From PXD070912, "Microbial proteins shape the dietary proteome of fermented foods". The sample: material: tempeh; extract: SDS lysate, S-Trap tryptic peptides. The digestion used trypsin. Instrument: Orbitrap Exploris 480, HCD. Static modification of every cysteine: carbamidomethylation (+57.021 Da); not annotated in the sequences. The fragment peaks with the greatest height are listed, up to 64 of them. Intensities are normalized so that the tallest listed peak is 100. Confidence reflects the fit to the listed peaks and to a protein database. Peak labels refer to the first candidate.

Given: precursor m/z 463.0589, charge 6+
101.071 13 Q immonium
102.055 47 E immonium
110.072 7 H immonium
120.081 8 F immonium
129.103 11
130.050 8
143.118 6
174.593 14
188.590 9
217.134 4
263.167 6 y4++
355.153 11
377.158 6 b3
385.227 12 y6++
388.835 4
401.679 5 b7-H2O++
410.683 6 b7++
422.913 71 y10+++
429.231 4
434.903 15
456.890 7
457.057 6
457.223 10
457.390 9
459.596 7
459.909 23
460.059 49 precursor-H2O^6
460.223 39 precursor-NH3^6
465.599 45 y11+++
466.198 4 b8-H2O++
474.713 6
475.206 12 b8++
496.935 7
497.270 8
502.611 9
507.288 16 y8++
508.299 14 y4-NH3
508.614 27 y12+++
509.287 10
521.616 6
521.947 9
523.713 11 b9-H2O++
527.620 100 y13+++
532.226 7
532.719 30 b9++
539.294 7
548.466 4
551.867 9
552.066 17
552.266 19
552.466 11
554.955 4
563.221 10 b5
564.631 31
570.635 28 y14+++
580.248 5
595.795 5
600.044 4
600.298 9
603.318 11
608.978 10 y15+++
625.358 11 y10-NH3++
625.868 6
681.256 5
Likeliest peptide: [Gln->pyro-Glu]-QQHGEKEEDEGEQPRPFPFPRPR
Certainty: 0.99
Elemental formula: C121H177N37O39; Theoretical neutral mass: 2772.3004 Da; Precursor mass error: +3.3 ppm; Matched intensity: 62%; Cleavages seen: 12 of 22; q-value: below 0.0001